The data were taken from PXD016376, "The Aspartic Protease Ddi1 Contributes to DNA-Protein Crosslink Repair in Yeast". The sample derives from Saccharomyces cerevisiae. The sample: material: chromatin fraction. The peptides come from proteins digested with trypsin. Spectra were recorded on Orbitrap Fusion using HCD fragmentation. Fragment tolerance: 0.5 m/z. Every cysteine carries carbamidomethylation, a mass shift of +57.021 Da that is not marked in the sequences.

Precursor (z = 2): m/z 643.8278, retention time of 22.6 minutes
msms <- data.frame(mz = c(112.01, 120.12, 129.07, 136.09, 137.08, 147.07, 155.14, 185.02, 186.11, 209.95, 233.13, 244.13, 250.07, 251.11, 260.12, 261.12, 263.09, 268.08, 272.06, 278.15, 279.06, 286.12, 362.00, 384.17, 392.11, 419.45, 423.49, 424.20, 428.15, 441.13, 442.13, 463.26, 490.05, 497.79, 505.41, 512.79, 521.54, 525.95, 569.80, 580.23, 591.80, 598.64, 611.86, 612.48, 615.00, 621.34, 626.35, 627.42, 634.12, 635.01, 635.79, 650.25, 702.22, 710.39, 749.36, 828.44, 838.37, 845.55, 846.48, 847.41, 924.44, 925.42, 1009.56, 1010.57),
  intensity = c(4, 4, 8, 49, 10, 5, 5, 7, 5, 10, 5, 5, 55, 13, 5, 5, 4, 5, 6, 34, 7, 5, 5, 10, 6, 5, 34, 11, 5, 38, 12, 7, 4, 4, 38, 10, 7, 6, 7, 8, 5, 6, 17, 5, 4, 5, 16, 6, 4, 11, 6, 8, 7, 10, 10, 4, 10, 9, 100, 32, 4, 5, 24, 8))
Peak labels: 136.09 = immonium Y | 155.14 = y1 | 250.07 = a2 | 260.12 = b2-H2O | 261.12 = b2-NH3 | 278.15 = b2 | 392.11 = y3 | 423.49 = y7++ | 441.13 = b3 | 442.13 = b3 isotope | 505.41 = y8++ | 635.01 = precursor-H2O++ | 650.25 = y5 | 749.36 = y6 | 828.44 = y7-H2O | 846.48 = y7 | 847.41 = y7 isotope | 1009.56 = y8 | 1010.57 = y8 isotope
Sequence: NYYPVEEAR(+10.01)K(+8.01)
Est. probability: 0.99
Competing matches: nothing close
Precursor error: -0.9 ppm
Share of listed intensity explained: 61%
Bond coverage: 6 of 9
Source protein: Ribonucleoside-diphosphate reductase large chain 1 (RNR1, P21524)
Residues: 488-497
Organism: Saccharomyces cerevisiae